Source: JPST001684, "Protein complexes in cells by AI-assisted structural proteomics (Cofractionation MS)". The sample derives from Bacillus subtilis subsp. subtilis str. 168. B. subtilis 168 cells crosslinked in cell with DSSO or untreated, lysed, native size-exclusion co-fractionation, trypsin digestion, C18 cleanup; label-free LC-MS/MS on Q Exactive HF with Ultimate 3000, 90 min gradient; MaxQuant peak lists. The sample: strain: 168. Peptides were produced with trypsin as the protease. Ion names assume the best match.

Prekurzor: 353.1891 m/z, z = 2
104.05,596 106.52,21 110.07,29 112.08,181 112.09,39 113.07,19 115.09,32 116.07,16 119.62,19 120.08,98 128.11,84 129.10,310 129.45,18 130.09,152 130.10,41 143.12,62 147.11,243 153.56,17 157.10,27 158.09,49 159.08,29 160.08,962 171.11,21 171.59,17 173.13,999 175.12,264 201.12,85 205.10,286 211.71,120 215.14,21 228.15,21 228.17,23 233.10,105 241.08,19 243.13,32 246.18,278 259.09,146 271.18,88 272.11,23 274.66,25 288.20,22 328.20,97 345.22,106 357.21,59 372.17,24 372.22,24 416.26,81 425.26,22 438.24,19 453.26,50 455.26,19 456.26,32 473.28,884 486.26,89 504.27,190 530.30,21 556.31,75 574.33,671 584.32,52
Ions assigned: y1 175.12; y2 288.20; y3 345.22; y4 416.26; y5 473.28; y6 574.33; b2 233.10; y1-NH3 158.09; y2-NH3 271.18; y3-NH3 328.20; y5-NH3 456.26; b3-H2O 272.11; a2 205.10; int. GL-CO 143.12; int. TG 159.08; int. GL 171.11; M immonium 104.05; R-NH3 immonium 112.09
Shortlist:
- MTGAGLR - 0.98
Modified residues: none
Formula: C28H52N10O9S
Theoretical neutral mass: 704.3639 Da
Cleavages seen: 6 of 6
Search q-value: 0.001
Source protein: Inosine-5'-monophosphate dehydrogenase (guaB, P21879)
Residues: 463-469
Observed mass: 704.364 Da
Order taken from the database: none